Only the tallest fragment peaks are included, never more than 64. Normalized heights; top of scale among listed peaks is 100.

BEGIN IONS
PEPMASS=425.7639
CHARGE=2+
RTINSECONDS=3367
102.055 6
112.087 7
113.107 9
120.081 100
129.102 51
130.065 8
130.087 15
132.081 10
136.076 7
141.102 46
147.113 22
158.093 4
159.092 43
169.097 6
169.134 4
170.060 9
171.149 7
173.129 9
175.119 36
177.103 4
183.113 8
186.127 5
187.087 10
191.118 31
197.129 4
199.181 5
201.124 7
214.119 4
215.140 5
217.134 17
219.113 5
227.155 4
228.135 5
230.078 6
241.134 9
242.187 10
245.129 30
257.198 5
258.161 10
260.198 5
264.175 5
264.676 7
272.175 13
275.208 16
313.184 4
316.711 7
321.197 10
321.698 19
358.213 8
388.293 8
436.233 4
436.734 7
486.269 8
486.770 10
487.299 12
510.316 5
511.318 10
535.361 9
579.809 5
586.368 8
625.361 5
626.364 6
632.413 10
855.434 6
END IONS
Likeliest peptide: FAPFIKK
Confidence in the match: confident
Modified residues: none
Chemical formula: C44H67N9O8
Calculated mass: 849.5113 Da
Mass error: +2.3 ppm
Share of listed intensity explained: 36%
Bonds covered: 5 of 6
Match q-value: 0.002
Observed mass: 849.513 Da
Residues the ladder does not order: F1-A2
Peak identities: 147.113 = y1 | 275.208 = y2 | 388.293 = y3 | 535.361 = y4 | 632.413 = y5 | 316.711 = y5++ | 219.113 = b2 | 129.102 = y1-H2O | 130.087 = y1-NH3 | 257.198 = y2-H2O | 191.118 = a2 | 358.213 = int(PFI) | 120.081 = Imm-F

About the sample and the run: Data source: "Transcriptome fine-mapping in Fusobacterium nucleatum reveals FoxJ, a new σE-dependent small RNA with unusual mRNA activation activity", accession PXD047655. Sample species: Fusobacterium nucleatum subsp. nucleatum ATCC 23726. Experimental condition: strain: ATCC 23726; material: cells; genome: NZ_CP028109.1. Digestion enzyme: trypsin. Note that the data were acquired on Orbitrap Fusion with HCD fragmentation.